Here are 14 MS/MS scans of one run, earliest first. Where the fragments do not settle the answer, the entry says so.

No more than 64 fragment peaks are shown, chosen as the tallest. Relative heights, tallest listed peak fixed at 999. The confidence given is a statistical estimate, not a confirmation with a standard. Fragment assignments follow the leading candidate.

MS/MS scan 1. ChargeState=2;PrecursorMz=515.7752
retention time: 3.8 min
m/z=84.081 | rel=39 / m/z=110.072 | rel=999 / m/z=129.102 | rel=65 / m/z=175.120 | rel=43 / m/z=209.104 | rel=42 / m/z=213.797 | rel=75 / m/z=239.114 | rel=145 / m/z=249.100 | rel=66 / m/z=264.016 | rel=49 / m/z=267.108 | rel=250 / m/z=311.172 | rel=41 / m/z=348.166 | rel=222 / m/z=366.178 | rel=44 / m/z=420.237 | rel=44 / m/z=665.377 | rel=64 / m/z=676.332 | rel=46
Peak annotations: 665.377 [y6], 267.108 [b2], 366.178 [b3], 676.332 [b6], 129.102 [y1-H2O], 249.100 [b2-H2O], 348.166 [b3-H2O], 239.114 [a2], 209.104 [int(HA)], 311.172 [int(PVN)], 84.081 [imm K-NH3], 110.072 [imm H]
Suggested sequence: HEVPVNHAK
Match confidence: fair

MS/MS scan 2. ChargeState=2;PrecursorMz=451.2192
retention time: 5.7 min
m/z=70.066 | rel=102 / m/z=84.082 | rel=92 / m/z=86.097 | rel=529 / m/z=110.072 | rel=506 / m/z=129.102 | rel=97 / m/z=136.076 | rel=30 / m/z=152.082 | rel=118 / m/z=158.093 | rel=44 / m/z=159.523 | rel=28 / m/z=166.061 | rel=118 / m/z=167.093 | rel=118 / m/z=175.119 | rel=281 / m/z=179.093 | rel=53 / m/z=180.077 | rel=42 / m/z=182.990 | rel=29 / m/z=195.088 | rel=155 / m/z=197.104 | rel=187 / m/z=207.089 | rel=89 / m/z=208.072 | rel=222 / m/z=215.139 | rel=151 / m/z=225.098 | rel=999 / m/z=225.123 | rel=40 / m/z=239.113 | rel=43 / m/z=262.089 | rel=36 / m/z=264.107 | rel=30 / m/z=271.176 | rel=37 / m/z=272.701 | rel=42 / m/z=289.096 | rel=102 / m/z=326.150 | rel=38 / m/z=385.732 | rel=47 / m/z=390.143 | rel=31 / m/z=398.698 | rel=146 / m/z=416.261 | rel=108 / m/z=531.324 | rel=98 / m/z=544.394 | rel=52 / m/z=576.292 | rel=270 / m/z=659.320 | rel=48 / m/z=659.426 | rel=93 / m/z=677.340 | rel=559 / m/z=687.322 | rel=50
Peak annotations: 175.119 [y1], 416.261 [y4], 576.292 [y5], 677.340 [y6], 225.098 [b2], 326.150 [b3], 158.093 [y1-NH3], 271.176 [y2-NH3], 398.698 [y7-H2O 2+], 207.089 [b2-H2O], 197.104 [a2], 239.113 [int(HT)], 289.096 [int(C[+57.0215]GA)], 390.143 [int(TC[+57.0215]GA)], 86.097 [imm L/I], 110.072 [imm H]
Suggested sequence: SHTC[+57.0215]GALR
Match confidence: fair

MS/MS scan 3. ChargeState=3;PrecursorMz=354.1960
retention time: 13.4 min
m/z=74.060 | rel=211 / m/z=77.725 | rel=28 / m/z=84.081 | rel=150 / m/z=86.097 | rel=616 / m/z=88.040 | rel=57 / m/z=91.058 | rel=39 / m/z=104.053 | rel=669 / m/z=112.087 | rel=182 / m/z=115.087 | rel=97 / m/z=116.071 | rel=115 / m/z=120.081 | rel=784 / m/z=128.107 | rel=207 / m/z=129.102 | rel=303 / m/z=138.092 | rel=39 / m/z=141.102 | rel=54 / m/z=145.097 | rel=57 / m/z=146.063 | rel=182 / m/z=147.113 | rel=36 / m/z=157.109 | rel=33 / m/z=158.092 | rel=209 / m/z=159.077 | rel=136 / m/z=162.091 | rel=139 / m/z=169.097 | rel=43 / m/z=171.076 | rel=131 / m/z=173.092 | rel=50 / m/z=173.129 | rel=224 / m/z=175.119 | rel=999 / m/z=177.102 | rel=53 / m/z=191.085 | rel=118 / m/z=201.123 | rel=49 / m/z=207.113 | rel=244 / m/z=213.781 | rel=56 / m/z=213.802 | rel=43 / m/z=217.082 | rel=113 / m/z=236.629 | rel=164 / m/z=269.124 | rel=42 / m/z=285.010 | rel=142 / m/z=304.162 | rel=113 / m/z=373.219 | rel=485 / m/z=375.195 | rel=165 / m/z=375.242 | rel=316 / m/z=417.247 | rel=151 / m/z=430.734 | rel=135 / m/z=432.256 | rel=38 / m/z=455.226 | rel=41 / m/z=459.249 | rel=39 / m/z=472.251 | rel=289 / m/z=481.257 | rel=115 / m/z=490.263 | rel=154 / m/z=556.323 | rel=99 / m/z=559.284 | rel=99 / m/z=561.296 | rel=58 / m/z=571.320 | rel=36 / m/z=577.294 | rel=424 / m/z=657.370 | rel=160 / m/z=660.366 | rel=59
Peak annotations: 175.119 [y1], 304.162 [y2], 417.247 [y3], 373.219 [y6 2+], 430.734 [y7 2+], 481.257 [y8 2+], 201.123 [b2], 157.109 [y1-H2O], 158.092 [y1-NH3], 556.323 [y4-NH3], 657.370 [y5-NH3], 472.251 [y8-H2O 2+], 173.129 [a2], 74.060 [imm T], 86.097 [imm L/I], 88.040 [imm D], 112.087 [imm R-NH3]
Suggested sequence: VTDATRLER
Match confidence: good

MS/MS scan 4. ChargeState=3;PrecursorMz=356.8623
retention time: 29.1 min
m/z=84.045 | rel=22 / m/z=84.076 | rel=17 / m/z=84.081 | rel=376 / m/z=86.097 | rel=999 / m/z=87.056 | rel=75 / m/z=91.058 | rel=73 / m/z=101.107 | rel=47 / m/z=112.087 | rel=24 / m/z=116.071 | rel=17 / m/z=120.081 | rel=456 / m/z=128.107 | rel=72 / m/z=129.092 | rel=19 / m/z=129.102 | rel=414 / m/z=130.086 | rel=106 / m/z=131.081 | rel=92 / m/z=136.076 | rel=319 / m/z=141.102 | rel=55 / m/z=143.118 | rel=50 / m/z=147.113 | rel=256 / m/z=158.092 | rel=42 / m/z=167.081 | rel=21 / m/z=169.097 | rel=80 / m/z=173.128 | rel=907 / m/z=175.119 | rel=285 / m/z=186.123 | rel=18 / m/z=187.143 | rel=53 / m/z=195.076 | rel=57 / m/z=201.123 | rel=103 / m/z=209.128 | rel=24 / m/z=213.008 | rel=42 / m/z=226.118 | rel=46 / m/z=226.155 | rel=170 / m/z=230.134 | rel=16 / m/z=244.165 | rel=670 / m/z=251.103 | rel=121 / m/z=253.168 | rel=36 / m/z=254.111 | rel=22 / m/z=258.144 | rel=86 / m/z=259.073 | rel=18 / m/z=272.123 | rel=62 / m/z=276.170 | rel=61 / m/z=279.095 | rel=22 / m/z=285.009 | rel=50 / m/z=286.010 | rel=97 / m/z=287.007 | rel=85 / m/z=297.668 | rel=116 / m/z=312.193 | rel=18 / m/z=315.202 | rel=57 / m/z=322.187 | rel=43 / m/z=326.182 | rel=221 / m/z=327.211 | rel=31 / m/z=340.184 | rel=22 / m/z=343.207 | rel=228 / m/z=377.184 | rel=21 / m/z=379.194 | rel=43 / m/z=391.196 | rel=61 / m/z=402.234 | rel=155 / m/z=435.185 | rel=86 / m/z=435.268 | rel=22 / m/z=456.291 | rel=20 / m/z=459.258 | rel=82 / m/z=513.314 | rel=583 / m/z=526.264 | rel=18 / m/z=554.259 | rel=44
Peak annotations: 147.113 [y1], 244.165 [y2], 315.202 [y3], 402.234 [y4], 276.170 [b2], 391.196 [b3], 554.259 [b4], 129.102 [y1-H2O], 130.086 [y1-NH3], 226.155 [y2-H2O], 526.264 [a4], 84.081 [imm K-NH3], 86.097 [imm L/I], 101.107 [imm K], 120.081 [imm F], 136.076 [imm Y]
Suggested sequence: FKDYISAPK
Match confidence: firm

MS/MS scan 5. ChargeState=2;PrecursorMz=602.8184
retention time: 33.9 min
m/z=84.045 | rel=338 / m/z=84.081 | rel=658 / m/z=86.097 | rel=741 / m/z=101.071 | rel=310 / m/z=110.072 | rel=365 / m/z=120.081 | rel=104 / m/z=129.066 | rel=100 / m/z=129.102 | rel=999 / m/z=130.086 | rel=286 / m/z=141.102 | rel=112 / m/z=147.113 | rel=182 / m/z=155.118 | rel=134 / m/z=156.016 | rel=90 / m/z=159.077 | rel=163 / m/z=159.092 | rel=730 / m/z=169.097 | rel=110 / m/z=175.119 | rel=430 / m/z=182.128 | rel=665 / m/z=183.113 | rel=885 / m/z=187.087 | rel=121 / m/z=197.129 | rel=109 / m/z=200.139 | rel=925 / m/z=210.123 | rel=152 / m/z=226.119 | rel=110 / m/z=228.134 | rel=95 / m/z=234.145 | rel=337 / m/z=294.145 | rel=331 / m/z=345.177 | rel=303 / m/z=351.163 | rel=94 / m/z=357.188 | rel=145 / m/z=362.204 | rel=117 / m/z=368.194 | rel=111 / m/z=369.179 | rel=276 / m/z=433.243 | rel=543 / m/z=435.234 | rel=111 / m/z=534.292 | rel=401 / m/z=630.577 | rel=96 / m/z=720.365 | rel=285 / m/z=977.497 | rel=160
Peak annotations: 147.113 [y1], 234.145 [y2], 362.204 [y3], 433.243 [y4], 534.292 [y5], 720.365 [y6], 977.497 [y9], 228.134 [b2], 129.102 [y1-H2O], 130.086 [y1-NH3], 345.177 [y3-NH3], 210.123 [b2-H2O], 368.194 [b4-H2O], 369.179 [b4-NH3], 101.071 [a1], 200.139 [a2], 159.077 [int(TG)], 84.045 [imm Q-NH3], 84.081 [imm K-NH3], 159.092 [imm W]
Suggested sequence: QVTGVWTAQSK
Match confidence: firm

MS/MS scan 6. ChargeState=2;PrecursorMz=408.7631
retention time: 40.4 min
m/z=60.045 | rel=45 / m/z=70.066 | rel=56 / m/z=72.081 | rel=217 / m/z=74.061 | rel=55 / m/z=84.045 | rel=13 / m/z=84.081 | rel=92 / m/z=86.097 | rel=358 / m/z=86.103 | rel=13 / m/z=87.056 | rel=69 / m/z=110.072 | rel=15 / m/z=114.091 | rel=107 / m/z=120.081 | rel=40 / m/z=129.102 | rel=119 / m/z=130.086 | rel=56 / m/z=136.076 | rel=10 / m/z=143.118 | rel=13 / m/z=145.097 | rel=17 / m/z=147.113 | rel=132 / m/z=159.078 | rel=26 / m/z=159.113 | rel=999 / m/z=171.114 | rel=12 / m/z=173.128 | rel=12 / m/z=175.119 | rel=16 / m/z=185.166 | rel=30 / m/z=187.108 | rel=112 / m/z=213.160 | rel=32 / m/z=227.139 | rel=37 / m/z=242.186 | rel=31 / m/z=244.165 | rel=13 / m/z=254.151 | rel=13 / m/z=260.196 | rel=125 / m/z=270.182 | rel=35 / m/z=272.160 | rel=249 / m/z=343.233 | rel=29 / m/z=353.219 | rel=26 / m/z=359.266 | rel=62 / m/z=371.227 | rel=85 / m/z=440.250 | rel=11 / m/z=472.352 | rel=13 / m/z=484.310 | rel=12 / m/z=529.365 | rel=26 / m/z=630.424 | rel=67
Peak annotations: 147.113 [y1], 260.196 [y2], 359.266 [y3], 472.352 [y4], 529.365 [y5], 630.424 [y6], 187.108 [b2], 129.102 [y1-H2O], 130.086 [y1-NH3], 242.186 [y2-H2O], 440.250 [b5-H2O], 60.045 [a1], 159.113 [a2], 143.118 [int(GI-CO)], 159.078 [int(TG)], 171.114 [int(GI)], 185.166 [int(IV-CO)], 213.160 [int(IV)], 254.151 [int(TGI-H2O)], 270.182 [int(GIV)], 272.160 [int(TGI)], 371.227 [int(VTGI)], 72.081 [imm V], 74.061 [imm T], 84.081 [imm K-NH3], 86.097 [imm L/I]
Suggested sequence: SVTGIVLK
Match confidence: good

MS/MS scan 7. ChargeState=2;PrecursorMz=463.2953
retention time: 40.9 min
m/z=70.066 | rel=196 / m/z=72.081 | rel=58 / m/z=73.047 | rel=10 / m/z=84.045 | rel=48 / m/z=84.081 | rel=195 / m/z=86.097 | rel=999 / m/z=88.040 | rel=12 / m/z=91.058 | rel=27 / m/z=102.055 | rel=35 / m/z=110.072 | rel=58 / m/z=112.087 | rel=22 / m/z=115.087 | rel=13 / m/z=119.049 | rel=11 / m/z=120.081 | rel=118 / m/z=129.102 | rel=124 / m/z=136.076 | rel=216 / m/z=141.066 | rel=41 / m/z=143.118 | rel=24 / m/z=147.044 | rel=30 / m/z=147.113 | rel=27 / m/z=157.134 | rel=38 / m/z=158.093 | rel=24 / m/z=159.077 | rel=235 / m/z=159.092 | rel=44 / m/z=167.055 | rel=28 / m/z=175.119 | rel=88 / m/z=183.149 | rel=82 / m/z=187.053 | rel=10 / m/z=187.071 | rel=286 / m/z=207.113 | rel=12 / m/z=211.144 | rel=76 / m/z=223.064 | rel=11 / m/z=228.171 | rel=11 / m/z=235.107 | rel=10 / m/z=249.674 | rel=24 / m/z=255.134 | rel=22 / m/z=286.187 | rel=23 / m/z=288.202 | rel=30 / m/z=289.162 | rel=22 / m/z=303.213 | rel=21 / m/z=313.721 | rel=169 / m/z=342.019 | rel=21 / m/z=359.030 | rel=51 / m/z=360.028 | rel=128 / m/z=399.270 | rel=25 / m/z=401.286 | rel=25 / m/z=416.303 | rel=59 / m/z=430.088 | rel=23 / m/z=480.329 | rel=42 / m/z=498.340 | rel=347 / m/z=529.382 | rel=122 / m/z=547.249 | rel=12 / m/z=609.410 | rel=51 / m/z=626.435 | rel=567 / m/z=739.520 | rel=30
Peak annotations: 147.113 [y1], 303.213 [y2], 416.303 [y3], 529.382 [y4], 626.435 [y5], 313.721 [y5 2+], 739.520 [y6], 187.071 [b2], 129.102 [y1-H2O], 286.187 [y2-NH3], 399.270 [y3-NH3], 609.410 [y5-NH3], 88.040 [a1], 159.077 [a2], 183.149 [int(LP-CO)], 211.144 [int(LP)], 480.329 [int(PLLR)], 70.066 [imm P], 84.081 [imm K-NH3], 86.097 [imm L/I], 112.087 [imm R-NH3]
Suggested sequence: DALPLLRK
Match confidence: good

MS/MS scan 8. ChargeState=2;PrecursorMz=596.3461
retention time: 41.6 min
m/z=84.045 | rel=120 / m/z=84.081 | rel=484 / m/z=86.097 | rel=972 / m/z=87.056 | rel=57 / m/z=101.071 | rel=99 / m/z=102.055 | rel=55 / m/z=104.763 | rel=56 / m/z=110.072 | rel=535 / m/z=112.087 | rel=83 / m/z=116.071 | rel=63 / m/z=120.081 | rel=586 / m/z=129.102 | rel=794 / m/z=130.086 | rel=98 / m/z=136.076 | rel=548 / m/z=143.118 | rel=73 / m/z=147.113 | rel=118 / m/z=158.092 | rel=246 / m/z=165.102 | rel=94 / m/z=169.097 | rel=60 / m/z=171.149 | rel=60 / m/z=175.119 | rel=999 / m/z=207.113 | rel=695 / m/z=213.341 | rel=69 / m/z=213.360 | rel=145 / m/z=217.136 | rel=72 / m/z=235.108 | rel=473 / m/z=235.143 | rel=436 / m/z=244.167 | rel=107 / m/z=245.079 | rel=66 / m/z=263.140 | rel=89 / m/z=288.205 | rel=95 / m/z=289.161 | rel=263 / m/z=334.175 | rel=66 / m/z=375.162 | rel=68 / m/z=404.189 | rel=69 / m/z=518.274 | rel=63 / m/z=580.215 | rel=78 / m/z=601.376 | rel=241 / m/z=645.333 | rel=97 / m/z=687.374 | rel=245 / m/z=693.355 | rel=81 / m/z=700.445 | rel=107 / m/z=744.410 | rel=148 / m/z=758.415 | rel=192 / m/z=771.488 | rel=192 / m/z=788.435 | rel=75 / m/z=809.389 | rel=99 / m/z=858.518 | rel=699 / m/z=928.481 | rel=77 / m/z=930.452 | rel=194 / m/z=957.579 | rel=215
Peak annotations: no assignments
Suggested sequence: no reliable match

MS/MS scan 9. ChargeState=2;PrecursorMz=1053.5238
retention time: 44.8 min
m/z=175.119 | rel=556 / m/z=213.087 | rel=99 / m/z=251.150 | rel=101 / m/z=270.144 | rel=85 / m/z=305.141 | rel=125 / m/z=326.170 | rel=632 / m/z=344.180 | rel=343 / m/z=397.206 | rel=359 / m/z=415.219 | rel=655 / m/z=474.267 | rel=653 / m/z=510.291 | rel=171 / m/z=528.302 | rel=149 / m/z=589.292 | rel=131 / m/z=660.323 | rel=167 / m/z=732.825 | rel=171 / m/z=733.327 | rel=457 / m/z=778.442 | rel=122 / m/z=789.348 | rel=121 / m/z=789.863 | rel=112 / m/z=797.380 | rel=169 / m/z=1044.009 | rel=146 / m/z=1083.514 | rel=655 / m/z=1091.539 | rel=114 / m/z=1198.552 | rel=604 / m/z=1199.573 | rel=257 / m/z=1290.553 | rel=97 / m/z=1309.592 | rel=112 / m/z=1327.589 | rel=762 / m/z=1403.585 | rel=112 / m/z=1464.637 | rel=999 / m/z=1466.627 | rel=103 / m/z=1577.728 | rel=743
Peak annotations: no assignments
Suggested sequence: no confident match

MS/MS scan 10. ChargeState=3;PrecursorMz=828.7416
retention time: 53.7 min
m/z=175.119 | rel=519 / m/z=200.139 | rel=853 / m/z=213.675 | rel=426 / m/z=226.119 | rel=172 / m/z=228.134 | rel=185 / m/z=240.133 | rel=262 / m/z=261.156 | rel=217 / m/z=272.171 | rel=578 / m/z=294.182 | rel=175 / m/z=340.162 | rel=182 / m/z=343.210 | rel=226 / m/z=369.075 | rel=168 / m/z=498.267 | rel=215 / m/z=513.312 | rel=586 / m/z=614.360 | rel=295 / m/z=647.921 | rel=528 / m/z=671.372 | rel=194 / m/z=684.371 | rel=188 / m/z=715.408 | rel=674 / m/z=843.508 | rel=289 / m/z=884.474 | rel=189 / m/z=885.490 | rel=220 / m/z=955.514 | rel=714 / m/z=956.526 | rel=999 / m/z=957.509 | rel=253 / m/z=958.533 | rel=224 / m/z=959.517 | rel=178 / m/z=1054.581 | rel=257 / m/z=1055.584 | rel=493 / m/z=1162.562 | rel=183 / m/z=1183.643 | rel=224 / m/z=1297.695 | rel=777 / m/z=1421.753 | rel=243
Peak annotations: no assignments
Suggested sequence: unassigned

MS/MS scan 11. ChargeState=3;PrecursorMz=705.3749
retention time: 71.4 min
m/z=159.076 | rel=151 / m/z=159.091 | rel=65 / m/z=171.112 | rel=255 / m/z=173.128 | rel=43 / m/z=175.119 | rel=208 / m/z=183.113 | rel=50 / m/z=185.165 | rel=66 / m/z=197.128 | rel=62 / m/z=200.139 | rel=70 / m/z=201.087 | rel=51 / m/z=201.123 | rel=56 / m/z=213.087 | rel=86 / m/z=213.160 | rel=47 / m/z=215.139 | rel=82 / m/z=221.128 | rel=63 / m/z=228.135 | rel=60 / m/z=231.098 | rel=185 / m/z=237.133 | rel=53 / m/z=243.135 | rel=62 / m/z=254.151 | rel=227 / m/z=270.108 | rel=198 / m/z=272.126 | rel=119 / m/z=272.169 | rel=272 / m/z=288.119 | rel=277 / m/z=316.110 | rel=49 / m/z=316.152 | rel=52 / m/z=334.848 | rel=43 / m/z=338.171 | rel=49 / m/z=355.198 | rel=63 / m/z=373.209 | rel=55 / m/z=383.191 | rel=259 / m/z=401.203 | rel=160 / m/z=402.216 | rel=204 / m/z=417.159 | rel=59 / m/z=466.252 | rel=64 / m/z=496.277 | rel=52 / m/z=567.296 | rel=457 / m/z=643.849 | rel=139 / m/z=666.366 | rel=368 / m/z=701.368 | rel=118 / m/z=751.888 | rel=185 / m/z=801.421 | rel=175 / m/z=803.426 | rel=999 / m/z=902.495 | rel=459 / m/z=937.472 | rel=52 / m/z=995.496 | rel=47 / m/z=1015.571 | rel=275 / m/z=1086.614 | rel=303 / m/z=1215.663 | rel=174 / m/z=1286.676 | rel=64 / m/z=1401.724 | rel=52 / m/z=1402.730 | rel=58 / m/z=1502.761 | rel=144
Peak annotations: no assignments
Suggested sequence: unknown

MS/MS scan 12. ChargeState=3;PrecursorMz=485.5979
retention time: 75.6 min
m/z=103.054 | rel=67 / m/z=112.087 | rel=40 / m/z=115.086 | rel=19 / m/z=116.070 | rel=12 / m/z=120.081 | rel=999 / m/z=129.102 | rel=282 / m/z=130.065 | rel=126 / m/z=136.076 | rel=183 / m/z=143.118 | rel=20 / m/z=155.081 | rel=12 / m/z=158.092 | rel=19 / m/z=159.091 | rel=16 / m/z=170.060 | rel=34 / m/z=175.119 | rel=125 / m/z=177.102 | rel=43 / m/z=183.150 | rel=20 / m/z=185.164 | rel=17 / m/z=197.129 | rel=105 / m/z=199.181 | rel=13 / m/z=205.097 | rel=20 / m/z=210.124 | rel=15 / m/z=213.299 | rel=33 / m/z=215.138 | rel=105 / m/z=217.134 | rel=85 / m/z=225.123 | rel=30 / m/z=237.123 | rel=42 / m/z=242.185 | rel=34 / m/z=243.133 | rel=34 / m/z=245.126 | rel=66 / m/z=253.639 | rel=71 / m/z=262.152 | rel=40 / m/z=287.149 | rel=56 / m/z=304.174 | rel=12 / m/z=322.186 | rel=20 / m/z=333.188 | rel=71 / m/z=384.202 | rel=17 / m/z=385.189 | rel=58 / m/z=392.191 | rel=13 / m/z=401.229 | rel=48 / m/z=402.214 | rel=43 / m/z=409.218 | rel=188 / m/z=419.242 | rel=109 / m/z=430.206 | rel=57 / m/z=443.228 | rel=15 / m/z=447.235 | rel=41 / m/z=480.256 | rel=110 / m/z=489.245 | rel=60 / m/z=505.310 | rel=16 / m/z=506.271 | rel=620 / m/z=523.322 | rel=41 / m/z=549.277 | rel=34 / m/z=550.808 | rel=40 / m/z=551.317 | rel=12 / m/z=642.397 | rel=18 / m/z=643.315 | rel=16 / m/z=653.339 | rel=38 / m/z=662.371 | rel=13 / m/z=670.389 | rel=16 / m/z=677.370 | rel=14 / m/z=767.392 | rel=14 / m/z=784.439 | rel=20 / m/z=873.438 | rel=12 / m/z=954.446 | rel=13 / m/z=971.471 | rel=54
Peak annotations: 262.152 [y2], 409.218 [y3], 506.271 [y4], 253.639 [y4 2+], 653.339 [y5], 971.471 [y8], 243.133 [b2], 245.126 [y2-NH3], 392.191 [y3-NH3], 489.245 [y4-NH3], 954.446 [y8-NH3], 225.123 [b2-H2O], 523.322 [b5-H2O], 670.389 [b6-H2O], 784.439 [b7-H2O], 215.138 [a2], 177.102 [int(GF-CO)], 205.097 [int(GF)], 242.185 [int(LK)], 304.174 [int(FR)], 401.229 [int(PFR)], 447.235 [int(KGFN)], 112.087 [imm R-NH3], 120.081 [imm F]
Suggested sequence: ELLKGFNFPFRS
Match confidence: firm

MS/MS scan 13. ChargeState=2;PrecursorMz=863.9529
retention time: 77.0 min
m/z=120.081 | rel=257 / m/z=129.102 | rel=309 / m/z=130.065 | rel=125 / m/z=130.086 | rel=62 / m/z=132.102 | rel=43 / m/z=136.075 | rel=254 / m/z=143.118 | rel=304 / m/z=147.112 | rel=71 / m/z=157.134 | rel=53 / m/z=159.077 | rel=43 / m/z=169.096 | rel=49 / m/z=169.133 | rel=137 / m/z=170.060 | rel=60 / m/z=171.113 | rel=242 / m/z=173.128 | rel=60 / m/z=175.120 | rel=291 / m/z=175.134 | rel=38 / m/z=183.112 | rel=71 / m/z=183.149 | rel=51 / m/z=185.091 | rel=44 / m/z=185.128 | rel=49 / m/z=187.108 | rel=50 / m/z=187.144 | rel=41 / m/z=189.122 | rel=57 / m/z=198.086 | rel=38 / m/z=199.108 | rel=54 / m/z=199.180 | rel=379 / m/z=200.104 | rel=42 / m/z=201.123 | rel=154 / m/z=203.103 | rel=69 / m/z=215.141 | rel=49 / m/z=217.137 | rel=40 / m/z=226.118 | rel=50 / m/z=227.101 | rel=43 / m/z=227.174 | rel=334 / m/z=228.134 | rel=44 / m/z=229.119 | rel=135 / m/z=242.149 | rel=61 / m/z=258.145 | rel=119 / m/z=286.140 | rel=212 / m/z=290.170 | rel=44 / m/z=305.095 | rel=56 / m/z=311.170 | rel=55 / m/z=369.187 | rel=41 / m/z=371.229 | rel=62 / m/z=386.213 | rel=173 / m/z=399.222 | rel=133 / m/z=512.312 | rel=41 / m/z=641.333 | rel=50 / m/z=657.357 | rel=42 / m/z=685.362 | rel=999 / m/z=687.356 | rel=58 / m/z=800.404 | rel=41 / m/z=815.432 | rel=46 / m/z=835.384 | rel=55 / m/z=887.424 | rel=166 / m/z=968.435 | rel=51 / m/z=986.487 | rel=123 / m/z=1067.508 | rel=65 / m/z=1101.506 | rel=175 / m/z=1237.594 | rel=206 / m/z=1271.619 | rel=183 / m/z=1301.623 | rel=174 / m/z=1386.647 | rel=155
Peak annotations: no assignments
Suggested sequence: none found

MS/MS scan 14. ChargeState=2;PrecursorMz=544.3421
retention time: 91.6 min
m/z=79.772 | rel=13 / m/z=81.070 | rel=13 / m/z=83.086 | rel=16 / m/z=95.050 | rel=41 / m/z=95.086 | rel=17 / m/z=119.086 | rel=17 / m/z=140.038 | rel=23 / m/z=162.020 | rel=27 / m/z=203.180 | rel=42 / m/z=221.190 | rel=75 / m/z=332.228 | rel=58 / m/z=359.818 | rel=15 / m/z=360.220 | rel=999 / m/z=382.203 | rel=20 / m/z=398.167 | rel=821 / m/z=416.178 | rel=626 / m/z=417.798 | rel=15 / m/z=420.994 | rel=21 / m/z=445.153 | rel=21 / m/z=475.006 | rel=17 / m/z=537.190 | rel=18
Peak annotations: no assignments
Suggested sequence: no peptide assigned

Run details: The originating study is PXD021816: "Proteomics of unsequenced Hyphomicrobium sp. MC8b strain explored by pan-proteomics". The sample derives from Hyphomicrobium sp. MC8b. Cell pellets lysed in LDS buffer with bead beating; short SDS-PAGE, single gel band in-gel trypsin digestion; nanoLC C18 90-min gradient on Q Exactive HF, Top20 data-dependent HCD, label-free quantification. The sample: strain: MC8b; material: cells; medium: mineral minimal medium; time: exponential phase; genome: PRJEB40967. The proteins were cleaved with trypsin. The peptides were measured on Q Exactive HF.